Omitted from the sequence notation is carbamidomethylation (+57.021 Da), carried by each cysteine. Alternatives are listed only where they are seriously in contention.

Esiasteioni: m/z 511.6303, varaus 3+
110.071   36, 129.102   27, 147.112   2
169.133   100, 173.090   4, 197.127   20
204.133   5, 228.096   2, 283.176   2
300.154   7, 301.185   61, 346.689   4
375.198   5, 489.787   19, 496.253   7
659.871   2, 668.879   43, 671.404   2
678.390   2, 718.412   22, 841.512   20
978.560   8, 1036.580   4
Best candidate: PVGSTIHGIELKPGK (99%)
Molecular formula: C69H117N19O20 | Precursor error: -2.1 ppm | Explained intensity: 95% | Protein match: Large ribosomal subunit protein uL2 (rplB, Q88QN2) | Position in protein: 137-151 | Observed mass: 1531.869 Da | Termini: one end was not made by the enzyme
Matched peaks: 110.071 -> immonium H | 129.102 -> y1-H2O | 147.112 -> y1 | 169.133 -> a2 | 197.127 -> b2 | 204.133 -> y2 | 283.176 -> y3-H2O | 300.154 -> int GIE | 301.185 -> y3 | 346.689 -> b7²⁺ | 375.198 -> b8²⁺ | 489.787 -> y9²⁺ | 659.871 -> y13-H2O²⁺ | 668.879 -> y13²⁺ | 671.404 -> y6 | 718.412 -> y14²⁺ | 841.512 -> y8 | 978.560 -> y9

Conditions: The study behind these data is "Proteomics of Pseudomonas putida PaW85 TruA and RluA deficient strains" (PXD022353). The sample was prepared from Pseudomonas putida KT2440. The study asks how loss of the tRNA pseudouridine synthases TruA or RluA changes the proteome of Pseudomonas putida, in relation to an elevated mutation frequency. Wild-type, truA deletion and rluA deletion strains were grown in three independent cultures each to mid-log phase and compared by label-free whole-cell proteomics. Recorded for this sample: strain: PaW85 (KT2440 isogenic); material: whole cells; genotype: rluA deletion; medium: M9 glucose + casamino acids; time: mid-log phase. Protein digestion was performed with trypsin. MS instrument: LTQ Orbitrap XL.